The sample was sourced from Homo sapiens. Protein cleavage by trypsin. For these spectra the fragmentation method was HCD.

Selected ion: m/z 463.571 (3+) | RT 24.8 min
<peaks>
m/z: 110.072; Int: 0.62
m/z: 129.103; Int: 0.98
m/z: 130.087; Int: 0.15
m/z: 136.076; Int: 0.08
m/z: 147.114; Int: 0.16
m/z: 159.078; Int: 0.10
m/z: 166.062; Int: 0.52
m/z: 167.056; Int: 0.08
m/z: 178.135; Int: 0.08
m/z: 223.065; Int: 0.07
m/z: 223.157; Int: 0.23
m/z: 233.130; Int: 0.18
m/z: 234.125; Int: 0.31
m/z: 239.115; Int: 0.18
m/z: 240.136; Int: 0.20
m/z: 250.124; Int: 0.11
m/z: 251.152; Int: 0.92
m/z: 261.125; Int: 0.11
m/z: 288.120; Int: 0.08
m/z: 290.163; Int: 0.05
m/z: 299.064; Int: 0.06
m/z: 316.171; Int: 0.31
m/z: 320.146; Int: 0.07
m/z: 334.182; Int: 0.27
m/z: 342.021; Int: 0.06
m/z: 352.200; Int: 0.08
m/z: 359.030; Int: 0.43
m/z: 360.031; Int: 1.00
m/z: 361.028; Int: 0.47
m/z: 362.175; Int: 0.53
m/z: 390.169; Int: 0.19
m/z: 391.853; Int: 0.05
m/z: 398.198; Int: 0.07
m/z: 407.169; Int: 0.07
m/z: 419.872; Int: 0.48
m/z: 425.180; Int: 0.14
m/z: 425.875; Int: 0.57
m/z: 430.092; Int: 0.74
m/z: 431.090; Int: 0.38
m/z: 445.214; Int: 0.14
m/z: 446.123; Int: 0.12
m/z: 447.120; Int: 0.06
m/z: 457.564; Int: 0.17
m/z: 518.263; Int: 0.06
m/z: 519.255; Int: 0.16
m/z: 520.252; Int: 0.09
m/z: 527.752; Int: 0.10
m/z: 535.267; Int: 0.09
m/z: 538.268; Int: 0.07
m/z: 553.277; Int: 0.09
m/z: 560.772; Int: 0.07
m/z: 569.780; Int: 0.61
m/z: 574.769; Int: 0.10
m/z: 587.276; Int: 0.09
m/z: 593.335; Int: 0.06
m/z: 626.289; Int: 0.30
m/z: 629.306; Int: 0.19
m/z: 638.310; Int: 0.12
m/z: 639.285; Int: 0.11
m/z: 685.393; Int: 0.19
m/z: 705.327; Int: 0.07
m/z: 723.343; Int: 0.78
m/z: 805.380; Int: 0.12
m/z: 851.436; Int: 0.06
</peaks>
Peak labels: {"imm(H)": 110.072, "y1-H2O": 129.103, "y1-NH3": 130.087, "imm(Y)": 136.076, "y1": 147.114, "a2": 223.157, "b2": 251.152, "int. TGE": 288.120, "b3-H2O": 334.182, "b3": 352.200, "y10^3": 425.875, "p-H2O^3": 457.564, "y8^2": 519.255, "b5-H2O": 520.252, "b5": 538.268, "y9-H2O^2": 560.772, "y9^2": 569.780, "y10-H2O^2": 629.306, "y10^2": 638.310, "y6": 851.436}
Sequence: IHTGERPYQC[+57.0215]K
Confidence: 0.60
Measured neutral mass: 1387.691 Da